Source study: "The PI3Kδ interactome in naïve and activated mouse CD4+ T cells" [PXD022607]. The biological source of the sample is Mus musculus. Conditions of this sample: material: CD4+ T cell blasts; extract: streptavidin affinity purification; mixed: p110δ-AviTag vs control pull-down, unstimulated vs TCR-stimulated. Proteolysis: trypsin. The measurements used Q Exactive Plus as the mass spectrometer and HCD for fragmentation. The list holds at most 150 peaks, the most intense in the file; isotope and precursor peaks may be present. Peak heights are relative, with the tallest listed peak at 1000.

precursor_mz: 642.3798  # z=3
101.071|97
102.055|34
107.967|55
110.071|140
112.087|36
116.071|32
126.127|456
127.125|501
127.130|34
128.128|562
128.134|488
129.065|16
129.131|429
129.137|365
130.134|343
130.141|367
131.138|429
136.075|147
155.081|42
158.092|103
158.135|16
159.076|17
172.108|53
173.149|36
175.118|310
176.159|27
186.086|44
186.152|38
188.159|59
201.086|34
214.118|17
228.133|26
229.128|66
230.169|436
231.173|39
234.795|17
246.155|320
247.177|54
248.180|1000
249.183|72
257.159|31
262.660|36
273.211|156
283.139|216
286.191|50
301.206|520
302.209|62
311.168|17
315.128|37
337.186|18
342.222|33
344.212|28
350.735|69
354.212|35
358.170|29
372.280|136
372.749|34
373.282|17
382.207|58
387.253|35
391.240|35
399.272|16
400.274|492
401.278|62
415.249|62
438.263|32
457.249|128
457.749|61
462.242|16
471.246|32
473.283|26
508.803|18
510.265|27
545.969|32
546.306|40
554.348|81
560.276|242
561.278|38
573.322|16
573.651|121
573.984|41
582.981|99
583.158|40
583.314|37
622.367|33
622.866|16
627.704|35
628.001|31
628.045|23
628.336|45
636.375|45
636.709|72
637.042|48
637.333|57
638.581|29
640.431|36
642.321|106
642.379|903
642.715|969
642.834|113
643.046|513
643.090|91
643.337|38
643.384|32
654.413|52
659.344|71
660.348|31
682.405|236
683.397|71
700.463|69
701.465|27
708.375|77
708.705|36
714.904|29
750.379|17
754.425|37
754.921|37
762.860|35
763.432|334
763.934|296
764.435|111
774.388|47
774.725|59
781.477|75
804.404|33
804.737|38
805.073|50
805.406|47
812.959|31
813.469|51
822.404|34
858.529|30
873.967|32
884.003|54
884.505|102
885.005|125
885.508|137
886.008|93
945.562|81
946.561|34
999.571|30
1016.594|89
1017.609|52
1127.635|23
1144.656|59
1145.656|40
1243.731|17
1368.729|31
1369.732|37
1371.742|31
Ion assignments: 175.12: y1; 700.46: y4; 350.74: y4(2+); 858.53: y6; 945.56: y7; 473.28: y7(2+); 1016.59: y8; 508.80: y8(2+); 1144.66: y9; 1243.73: y10; 622.37: y10(2+); 714.90: y12(2+); 763.43: y13(2+); 812.96: y14(2+); 301.21: b1; 400.27: b2; 554.35: b4; 682.41: b5; 781.48: b6; 158.09: y1-17; 342.22: y4-17(2+); 999.57: y8-17; 1127.64: y9-17; 754.43: y13-18(2+); 273.21: a1; 372.28: a2; 654.41: a5; 636.38: prec-18(3+); 636.71: prec-17(3+); 642.38: prec(3+); 283.14: int. PGQ; 382.21: int. VPGQ; 510.27: int. PGQVQ; 101.07: imm(Q); 112.09: imm(R-17); 230.17: tag ion; 126.13: reporter ion; 127.13: reporter ion; 127.13: reporter ion; 128.13: reporter ion; 128.13: reporter ion; 129.13: reporter ion; 129.14: reporter ion; 130.13: reporter ion; 130.14: reporter ion; 131.14: reporter ion; 231.17: tag ion 13C; 302.21: b1 13C; 373.28: a2 13C; 401.28: b2 13C; 622.87: y10(2+) 13C; 637.04: prec-17(3+) 13C; 642.72: prec(3+) 13C; 643.05: prec(3+) 13C2; 643.38: prec(3+) 13C3; 701.47: y4 13C; 754.92: y13-18(2+) 13C; 763.93: y13(2+) 13C; 764.44: y13(2+) 13C2; 946.56: y7 13C; 1145.66: y9 13C
Leading candidate: [TMT6plex]-AVPGQVQASGTPAK[TMT6plex]R (98%)
Modified residues: a TMT 6/10/11-plex tag on the N-terminus and a TMT 6/10/11-plex tag on K14 | Calculated monoisotopic mass: 1924.1260 Da | Precursor error: -4.4 ppm | Explained intensity: 66% | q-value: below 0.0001 | Protein's organism: Mus musculus | Stretches of unproven order: G10-T11, P12-K14